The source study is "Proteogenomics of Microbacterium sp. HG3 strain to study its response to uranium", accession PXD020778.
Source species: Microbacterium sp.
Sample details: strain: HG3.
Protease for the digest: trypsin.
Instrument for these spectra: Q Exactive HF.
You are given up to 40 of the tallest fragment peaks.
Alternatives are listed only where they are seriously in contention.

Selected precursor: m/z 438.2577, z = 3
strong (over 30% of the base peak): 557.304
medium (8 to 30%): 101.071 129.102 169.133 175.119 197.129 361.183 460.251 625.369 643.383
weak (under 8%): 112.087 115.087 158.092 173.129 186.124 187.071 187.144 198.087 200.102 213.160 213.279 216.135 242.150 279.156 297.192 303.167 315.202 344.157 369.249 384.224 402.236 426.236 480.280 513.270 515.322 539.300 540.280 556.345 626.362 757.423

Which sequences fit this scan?
- SKVLQSLPVGER (0.99)

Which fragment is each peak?
101.071 = immonium Q, 112.087 = immonium R-17, 158.092 = y1-17, 169.133 = internal PV-28, 175.119 = y1, 187.071 = internal GE, 197.129 = internal PV, 213.160 = internal VL, 216.135 = b2, 242.150 = internal LQ, 279.156 = y5^2+, 297.192 = b3-18, 315.202 = b3, 344.157 = y3-17, 361.183 = y3, 426.236 = internal QSLP, 460.251 = y4, 539.300 = y5-18, 540.280 = y5-17, 556.345 = b5, 557.304 = y5, 625.369 = b6-18, 643.383 = b6, 757.423 = y7

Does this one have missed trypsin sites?
The number of missed sites is 1: after K2.

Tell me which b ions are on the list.
b2, b3, b5 and b6.

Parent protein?
Argininosuccinate synthase (argG, A0A147F572, Microbacterium testaceum), residues 2 to 13 (other genes whose proteins hold it: 1).

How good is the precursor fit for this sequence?
The error is +0.2 ppm relative to the theoretical m/z of 438.2576.